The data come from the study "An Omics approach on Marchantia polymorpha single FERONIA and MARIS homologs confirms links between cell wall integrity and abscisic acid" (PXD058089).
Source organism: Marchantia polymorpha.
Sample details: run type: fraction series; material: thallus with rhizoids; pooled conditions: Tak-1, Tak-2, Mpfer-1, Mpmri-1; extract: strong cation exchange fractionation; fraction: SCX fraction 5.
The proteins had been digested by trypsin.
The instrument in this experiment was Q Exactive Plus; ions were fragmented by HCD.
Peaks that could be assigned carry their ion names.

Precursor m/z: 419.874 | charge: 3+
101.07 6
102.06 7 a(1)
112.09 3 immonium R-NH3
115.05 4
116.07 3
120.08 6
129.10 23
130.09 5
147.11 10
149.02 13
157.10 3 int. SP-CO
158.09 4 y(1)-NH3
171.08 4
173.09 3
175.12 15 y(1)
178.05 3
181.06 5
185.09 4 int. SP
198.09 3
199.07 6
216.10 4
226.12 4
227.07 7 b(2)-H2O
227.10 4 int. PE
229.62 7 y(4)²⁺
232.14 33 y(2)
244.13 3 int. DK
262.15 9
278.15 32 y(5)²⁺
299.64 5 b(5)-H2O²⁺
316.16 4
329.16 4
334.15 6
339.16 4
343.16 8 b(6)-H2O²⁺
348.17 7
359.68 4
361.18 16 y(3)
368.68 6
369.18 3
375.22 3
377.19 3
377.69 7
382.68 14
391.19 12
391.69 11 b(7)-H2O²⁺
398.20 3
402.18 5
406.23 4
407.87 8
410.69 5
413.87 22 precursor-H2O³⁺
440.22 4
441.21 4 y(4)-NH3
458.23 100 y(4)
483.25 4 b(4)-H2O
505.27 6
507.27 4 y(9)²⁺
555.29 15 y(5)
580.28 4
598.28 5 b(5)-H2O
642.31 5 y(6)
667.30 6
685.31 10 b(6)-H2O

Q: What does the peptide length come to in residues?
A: Peptide length = 11 residues.

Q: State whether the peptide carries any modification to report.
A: No, nothing to report.

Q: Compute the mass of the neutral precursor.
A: 1256.600 Da = 3 × (m/z − 1.00728).

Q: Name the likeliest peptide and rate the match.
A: EDKKDSPPEGR
Confidence in the match: firm, 99%